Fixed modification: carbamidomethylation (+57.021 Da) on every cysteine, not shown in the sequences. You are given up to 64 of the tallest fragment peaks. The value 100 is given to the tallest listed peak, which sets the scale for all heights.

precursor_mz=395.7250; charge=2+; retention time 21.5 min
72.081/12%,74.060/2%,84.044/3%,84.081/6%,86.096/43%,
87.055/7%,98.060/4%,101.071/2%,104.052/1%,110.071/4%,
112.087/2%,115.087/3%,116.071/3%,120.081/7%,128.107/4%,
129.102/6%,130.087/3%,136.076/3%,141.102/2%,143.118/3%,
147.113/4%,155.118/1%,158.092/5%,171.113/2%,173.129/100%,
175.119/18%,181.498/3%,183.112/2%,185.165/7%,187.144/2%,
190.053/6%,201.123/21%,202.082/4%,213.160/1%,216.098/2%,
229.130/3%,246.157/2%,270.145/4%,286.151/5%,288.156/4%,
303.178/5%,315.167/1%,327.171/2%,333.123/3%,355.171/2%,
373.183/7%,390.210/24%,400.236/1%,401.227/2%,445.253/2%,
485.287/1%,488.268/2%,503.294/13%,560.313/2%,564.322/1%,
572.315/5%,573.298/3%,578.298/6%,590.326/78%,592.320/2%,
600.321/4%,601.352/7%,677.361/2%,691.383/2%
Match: SLSLSGAR, near certain, 99%
Modified residues: none
Calculated monoisotopic mass: 789.4345 Da
Error: +1.2 ppm
Explained intensity: 71%
Backbone bonds with an ion: 6 of 7
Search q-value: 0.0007
Order taken from the database: S1-L2
Ions assigned: 173.129: a2 | 590.326: y6 | 86.096: immonium L/I | 390.210: y4 | 201.123: b2 | 175.119: y1 | 503.294: y5 | 373.183: y4-NH3 | 303.178: y3 | 286.151: y3-NH3 | 158.092: y1-NH3 | 572.315: y6-H2O | 270.145: b3-H2O | 288.156: b3 | 573.298: y6-NH3 | 229.130: y2-NH3 | 488.268: b5 | 183.112: b2-H2O | 246.157: y2 | 216.098: SGA internal | 112.087: immonium R-NH3 | 485.287: y5-H2O

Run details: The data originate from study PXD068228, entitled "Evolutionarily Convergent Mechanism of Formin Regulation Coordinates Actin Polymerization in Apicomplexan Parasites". organism=Toxoplasma gondii ME49. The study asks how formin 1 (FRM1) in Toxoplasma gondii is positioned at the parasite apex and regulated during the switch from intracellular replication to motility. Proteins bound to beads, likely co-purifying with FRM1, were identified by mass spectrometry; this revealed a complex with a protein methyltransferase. Experimental condition: strain: ME49; extract: in-gel tryptic digest. Protease used: trypsin. Instrument of acquisition: Orbitrap Eclipse.